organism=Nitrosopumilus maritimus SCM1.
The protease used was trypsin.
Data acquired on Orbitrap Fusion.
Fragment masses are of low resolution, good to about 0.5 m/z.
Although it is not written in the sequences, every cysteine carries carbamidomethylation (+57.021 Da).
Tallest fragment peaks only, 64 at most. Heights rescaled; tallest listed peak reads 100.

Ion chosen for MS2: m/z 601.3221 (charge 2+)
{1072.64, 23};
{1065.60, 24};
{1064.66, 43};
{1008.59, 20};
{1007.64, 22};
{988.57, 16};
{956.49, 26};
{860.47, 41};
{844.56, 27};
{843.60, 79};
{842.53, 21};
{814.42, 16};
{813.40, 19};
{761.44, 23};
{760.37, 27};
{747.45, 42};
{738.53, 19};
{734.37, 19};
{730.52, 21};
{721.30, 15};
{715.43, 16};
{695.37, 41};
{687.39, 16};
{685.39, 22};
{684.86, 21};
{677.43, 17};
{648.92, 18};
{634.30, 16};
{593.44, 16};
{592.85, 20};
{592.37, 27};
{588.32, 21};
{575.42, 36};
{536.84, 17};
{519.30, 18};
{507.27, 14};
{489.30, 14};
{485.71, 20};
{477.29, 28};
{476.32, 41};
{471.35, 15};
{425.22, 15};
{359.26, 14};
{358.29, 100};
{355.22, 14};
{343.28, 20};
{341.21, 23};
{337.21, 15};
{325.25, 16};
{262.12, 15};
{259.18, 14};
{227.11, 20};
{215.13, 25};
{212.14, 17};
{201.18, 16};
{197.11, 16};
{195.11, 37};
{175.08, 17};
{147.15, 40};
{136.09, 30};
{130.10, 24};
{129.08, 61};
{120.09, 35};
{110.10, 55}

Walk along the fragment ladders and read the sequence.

The neutral mass is 1200.630 Da for the 2+ precursor at m/z 601.3221.

The y-ion series, read from the C-terminus, with a start of 19.018 (water plus a proton):
y1 147.15: +128.13 = K/Q
y? 507.27: +360.12 = an unresolved gap
y? 677.43: +170.16 = possibly A + V, or G + L/I
y? 1007.64: +330.21 = an unresolved gap
y? 1064.66: +57.02 = G
From the final y ion to the whole peptide (MH+): 136.98 = H

b series, read from the N-terminus, starting from a proton (1.007):
b2 195.11: +194.10 = possibly G + H, or P + P
b4 337.21: +142.10 = tentatively A + A
b? 695.37: +358.16 = an unresolved gap
b? 842.53: +147.16 = F
b? 956.49: +113.96 = N
The last b ion falls 227.14 short of MH+ minus water, which corresponds to possibly A + R, or K/Q + V, or L/I + N

Between the cleavages of b 337.21 and y 677.43, by the precursor mass: 188.00 = possibly G + M, or S + T
Between the cleavages of b 956.49 and y 147.15, by the precursor mass: 99.00 = V

Combined: HG[142.10 Da][188.00 Da][170.16 Da]FNV(K/Q). These steps give only the mass of each gap.

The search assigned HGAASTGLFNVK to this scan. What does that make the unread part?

AA weighs 142.074, for the gap of 142.10.
ST weighs 188.080, for the gap of 188.00.
GL weighs 170.106, for the gap of 170.16.
Peptide mass: 1200.625 Da (calculated).

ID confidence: 0.99
Ion assignments: 129.08 y1-H2O; 1064.66 y11; 695.37 b8; 147.15 y1; 195.11 b2; 120.09 immonium F; 592.37 precursor-H2O++; 956.49 b10; 1065.60 y11 isotope; 1007.64 y10; 842.53 b9; 677.43 y6; 337.21 b4; 507.27 y4; 489.30 y4-H2O